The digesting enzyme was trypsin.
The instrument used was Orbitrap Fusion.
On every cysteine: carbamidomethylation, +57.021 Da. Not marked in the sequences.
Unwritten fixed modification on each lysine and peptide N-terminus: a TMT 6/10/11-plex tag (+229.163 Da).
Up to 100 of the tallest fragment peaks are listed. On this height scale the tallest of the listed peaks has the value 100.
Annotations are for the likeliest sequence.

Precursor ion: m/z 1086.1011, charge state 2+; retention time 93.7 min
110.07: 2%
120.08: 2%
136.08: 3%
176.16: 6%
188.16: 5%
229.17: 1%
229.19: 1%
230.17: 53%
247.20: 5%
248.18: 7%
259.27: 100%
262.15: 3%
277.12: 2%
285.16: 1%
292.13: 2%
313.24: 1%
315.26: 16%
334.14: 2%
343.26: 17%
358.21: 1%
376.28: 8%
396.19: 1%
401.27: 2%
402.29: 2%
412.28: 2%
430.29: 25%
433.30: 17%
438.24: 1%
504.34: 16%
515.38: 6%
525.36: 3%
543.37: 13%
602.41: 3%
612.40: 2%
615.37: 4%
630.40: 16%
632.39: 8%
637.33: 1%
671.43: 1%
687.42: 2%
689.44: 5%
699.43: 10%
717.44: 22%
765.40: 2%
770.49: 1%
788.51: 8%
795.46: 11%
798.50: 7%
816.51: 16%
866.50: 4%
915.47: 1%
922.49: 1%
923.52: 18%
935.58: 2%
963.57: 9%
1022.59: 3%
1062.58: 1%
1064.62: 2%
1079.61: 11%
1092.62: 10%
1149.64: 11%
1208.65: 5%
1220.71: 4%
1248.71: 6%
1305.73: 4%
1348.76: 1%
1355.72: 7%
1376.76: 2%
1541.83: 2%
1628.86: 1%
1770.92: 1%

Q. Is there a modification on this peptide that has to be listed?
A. Negative.

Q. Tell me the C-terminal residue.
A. Lysine (K)

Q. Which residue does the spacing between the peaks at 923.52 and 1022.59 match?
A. The spacing of 99.07 matches valine (V), whose residue mass is 99.07.

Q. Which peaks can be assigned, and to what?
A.
- y1 +K, 376.28
- y2 +G, 433.30
- y3 +A, 504.34
- y4 +Q, 632.39
- y5 +Y, 795.46
- y6 +A, 866.50
- y7 +G, 923.52
- y8 +V, 1022.59
- y9 +G, 1079.61
- y10 +E, 1208.65
- y11 +F, 1355.72
- y13 +SV, 1541.83
- y14 +S, 1628.86
- b1 +I, 343.26
- b2 +S, 430.29
- b3 +L, 543.37
- b4 +S, 630.40
- b5 +S, 717.44
- b6 +V, 816.51
- b7 +F, 963.57
- b8 +E, 1092.62
- b9 +G, 1149.64
- b10 +V, 1248.71
- b11 +G, 1305.73
- b12 +A, 1376.76
- y4-NH3, 615.37
- y9-NH3, 1062.58
- b2-H2O, 412.28
- b3-H2O, 525.36
- b4-H2O, 612.40
- b5-H2O, 699.43
- b6-H2O, 798.50
- a1, 315.26
- a2, 402.29
- a3, 515.38
- a4, 602.41
- a5, 689.44
- a6, 788.51
- a7, 935.58
- a8, 1064.62
- a10, 1220.71
- a12, 1348.76
- internal FE, 277.12
- internal GVGA, 285.16
- internal YQ, 292.13
- internal FEG, 334.14
- Imm-F, 120.08
- Imm-Y, 136.08
- intact tag, 230.17

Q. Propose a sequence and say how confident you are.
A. ISLSSVFEGVGAYQAGK
Estimated confidence: 90%

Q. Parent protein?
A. Dihydroxy-acid dehydratase (ilvD, P51785), residues 159 to 175.

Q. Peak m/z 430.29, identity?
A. The peak at m/z 430.29 is b2: the first 2 residues (IS), charge 1+.